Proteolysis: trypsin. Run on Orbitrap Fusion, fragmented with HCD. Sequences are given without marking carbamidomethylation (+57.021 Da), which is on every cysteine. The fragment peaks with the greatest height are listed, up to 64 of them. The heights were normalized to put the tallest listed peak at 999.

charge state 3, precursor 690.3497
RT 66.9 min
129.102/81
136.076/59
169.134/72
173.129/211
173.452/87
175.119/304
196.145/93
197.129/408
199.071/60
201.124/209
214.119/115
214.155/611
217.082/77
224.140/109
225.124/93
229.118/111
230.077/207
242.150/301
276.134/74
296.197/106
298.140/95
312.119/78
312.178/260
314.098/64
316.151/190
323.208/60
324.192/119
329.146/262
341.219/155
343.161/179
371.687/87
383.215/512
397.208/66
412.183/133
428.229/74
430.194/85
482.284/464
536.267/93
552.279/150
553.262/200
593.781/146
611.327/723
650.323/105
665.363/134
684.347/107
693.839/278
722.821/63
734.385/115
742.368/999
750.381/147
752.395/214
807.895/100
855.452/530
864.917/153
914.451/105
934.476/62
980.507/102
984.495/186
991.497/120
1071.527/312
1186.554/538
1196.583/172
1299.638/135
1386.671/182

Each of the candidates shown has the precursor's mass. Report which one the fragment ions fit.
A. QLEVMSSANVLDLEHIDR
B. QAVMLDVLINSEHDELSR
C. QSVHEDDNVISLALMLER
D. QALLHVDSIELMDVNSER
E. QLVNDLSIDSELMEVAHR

E; QLVNDLSIDSELMEVAHR. The b and y ions that match come to 3 for A, 1 for B, 1 for C, 1 for D and 24 for E.

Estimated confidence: 0.99
Fragment assignments: 175.12 = y1, 312.18 = y2, 383.22 = y3, 482.28 = y4, 611.33 = y5, 742.37 = y6, 371.69 = y6++, 855.45 = y7, 428.23 = y7++, 984.50 = y8, 1071.53 = y9, 536.27 = y9++, 1186.55 = y10, 593.78 = y10++, 1299.64 = y11, 650.32 = y11++, 1386.67 = y12, 693.84 = y12++, 750.38 = y13++, 807.90 = y14++, 864.92 = y15++, 914.45 = y16++, 242.15 = b2, 341.22 = b3, 224.14 = b2-H2O, 225.12 = b2-NH3, 323.21 = b3-H2O, 324.19 = b3-NH3, 552.28 = b5-H2O, 553.26 = b5-NH3, 665.36 = b6-H2O, 752.40 = b7-H2O, 980.51 = b9-H2O, 1196.58 = b11-H2O, 214.16 = a2, 684.35 = precursor-H2O+++, 173.13 = internal LS-CO, 199.07 = internal SE-H2O, 201.12 = internal LS, 214.12 = internal VN, 217.08 = internal SE, 229.12 = internal DL, 230.08 = internal ND, 298.14 = internal DLS-H2O, 316.15 = internal DLS, 329.15 = internal VND, 343.16 = internal NDL, 430.19 = internal NDLS